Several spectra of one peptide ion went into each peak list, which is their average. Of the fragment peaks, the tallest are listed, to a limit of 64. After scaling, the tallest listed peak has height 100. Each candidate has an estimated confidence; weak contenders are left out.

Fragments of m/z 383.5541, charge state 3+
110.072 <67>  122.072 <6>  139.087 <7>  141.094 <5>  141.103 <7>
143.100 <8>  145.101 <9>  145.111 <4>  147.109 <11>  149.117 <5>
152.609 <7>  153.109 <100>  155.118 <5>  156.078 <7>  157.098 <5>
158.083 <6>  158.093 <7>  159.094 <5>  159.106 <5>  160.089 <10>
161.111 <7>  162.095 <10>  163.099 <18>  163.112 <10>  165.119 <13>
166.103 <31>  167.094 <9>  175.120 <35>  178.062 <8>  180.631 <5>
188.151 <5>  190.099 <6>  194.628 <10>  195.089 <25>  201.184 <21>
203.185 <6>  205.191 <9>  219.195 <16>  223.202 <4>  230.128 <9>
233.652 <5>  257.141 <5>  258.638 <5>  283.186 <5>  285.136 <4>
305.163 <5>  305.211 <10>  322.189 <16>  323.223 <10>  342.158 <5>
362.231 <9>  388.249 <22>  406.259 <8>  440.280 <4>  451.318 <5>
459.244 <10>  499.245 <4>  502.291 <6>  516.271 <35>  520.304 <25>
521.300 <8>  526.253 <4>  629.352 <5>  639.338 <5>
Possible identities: {"[iTRAQ8plex]-TNIGHFR": "99%"}
Chemical formula: C44[13C]7H81N16[15N]O13
Calculated mass: 1147.6405 Da
Source protein: Aconitate hydratase B (acnB, P36683)
Taxon: Escherichia coli
Order taken from the database: none
Peak labels:
  110.072 immonium H
  158.093 y1-NH3
  175.120 y1
  230.128 y3^2
  258.638 y4^2
  305.163 y2-NH3
  305.211 tag ion
  322.189 y2
  342.158 int(GHF)
  406.259 b1
  459.244 y3
  499.245 y4-NH3
  502.291 b2-H2O
  516.271 y4
  520.304 b2
  521.300 b2 13C
  629.352 y5

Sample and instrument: Species sampled: Escherichia coli. Ion dissociation was performed by HCD.